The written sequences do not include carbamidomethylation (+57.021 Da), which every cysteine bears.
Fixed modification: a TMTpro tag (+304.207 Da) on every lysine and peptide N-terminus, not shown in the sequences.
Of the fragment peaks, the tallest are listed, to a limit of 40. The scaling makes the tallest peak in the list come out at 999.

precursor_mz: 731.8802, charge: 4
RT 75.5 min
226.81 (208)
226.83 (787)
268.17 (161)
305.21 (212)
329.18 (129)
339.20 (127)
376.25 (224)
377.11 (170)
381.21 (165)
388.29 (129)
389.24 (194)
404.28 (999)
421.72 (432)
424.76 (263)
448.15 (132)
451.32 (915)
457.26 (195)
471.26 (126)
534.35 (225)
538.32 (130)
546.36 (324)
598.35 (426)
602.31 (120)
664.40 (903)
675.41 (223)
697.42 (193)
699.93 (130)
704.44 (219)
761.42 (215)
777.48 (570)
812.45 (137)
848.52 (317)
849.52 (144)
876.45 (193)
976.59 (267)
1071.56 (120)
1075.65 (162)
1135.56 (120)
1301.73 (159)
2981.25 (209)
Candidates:
- VPYIAQVM(ox)NDAPAVASTDYM(ox)K (prob. 99%)
Modified residues: oxidation on M8 and oxidation on M20 | Formula: C117[13C]14H208N26[15N]4O40S2 | Intensity explained: 61%
Ions assigned: internal-PAV (268.17) | tag ion (305.21) | internal-APAV (339.20) | internal-M(ox)ND (377.11) | y3^2+ (381.21) | b1 (404.28) | internal-M(ox)NDA (448.15) | y1 (451.32) | y2-CH4SO (534.35) | y2 (598.35) | b3 (664.40) | y3-CH4SO (697.42) | y3 (761.42) | b4 (777.48) | y4-CH4SO (812.45) | b5 (848.52) | y4 (876.45) | b6 (976.59) | y7-CH4SO (1071.56) | b7 (1075.65) | y7 (1135.56)

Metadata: Protease used: trypsin. Instrument used: Orbitrap Fusion Lumos.